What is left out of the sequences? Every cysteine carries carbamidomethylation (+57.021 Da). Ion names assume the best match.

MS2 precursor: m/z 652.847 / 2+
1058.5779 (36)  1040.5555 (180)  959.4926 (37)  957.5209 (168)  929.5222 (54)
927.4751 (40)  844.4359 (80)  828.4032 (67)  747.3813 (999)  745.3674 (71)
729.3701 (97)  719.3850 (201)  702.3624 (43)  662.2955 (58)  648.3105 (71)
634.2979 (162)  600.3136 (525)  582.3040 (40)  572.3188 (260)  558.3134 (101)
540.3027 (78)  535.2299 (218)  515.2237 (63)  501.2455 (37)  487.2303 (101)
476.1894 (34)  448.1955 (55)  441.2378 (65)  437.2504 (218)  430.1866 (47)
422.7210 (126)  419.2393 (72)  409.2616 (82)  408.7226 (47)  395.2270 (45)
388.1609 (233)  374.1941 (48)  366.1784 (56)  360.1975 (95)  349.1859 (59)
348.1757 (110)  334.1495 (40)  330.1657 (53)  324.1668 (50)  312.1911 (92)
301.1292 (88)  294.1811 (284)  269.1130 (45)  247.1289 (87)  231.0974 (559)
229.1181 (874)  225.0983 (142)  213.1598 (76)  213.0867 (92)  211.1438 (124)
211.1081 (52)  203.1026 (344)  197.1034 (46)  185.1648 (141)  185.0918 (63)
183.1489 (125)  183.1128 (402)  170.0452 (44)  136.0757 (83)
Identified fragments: 747.3813 b6, 229.1181 y2-H2O, 231.0974 int. TE, 600.3136 b5, 203.1026 int. TE-CO, 294.1811 int. PLT-H2O, 572.3188 a5, 388.1609 int. SHY, 535.2299 int. SHYF, 437.2504 b4, 719.3850 a6, 1040.5555 b9-H2O, 957.5209 b8, 225.0983 int. SH, 185.1648 a2, 422.7210 b7 2+, 183.1489 int. PL-CO, 211.1438 int. PL, 348.1757 y3, 487.2303 int. VSHY, 558.3134 y5, 729.3701 b6-H2O, 213.0867 int. TE-H2O, 312.1911 int. PLT, 301.1292 int. HY, 247.1289 y2, 136.0757 imm(Y), 844.4359 b7, 540.3027 y5-H2O, 213.1598 b2, 419.2393 b4-H2O, 441.2378 int. PLTE, 448.1955 int. HYF, 929.5222 a8, 330.1657 y3-H2O, 324.1668 int. VSH, 374.1941 b6 2+, 197.1034 int. SH-CO, 582.3040 b5-H2O
Sequence: IVSHYFPLTEV - firm, 99%
Modified residues: none | Chemical formula: C63H93N13O17 | Explained intensity: 80% | Cleavages seen: 7 of 10 | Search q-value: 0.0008 | Organism: Homo sapiens | Termini: one end was not made by the enzyme | Order not fixed by the main ion series: I1-V2, S3-H4, E10-V11

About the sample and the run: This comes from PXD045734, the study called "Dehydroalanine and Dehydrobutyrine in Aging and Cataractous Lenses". Biological source: Homo sapiens. Sample conditions: material: lens fiber cells; extract: urea-insoluble fraction. Proteins were subjected to digestion with trypsin. Mass spectrometer Q Exactive, fragmentation HCD.